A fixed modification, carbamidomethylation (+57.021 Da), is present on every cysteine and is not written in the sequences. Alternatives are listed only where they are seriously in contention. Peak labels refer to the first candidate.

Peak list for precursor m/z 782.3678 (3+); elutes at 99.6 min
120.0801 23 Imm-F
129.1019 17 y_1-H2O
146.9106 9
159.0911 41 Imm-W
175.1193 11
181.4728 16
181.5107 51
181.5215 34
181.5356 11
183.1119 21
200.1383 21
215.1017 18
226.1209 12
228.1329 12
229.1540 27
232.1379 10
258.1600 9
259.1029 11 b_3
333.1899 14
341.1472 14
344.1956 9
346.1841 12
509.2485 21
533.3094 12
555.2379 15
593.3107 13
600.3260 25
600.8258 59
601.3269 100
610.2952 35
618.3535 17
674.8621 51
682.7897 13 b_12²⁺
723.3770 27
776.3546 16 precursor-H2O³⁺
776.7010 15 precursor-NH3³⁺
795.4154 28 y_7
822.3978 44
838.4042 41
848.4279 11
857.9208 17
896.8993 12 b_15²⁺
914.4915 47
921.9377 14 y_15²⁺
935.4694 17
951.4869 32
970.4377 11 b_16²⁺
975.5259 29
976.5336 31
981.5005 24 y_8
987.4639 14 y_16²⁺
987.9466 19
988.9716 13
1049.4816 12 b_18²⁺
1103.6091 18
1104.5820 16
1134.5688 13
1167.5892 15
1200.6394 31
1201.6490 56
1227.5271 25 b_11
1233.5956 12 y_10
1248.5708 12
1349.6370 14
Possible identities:
#1 GSNLMEHTEIDHWLEFSATK, very likely
Chemical formula: C103H153N27O34S | Calculated mass: 2344.0794 Da | Precursor mass error: +0.9 ppm | Cleavages seen: 10 of 19 | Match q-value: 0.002 | Termini: one end was not made by the enzyme
Looks chimeric with: KPGMFFNPEESELDLTYGNR [z=3] - y_1 175.1193, y_3 346.1841, y_4 509.2485, y_5 610.2952, y_6 723.3770, b_7 822.3978, y_7 838.4042, y_8 951.4869

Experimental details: This sample is of Homo sapiens origin. The study asks which post-translational modifications leucyl-tRNA synthetase (LARS) acquires when cells are stimulated with amino acids, linked to its lysosomal, mTORC1-activating role. FLAG-tagged LARS expressed in HEK293T cells was affinity-purified after 24 h amino acid starvation or after 1 h amino acid restimulation, and the LARS gel band was analysed for phosphorylation. Experimental condition: strain: HEK293T; material: cells; genotype: overexpression of FLAG-tagged LARS; extract: anti-FLAG affinity purification, in-gel digest of LARS band. Proteolytic enzyme: trypsin. Acquisition was done on Orbitrap Eclipse.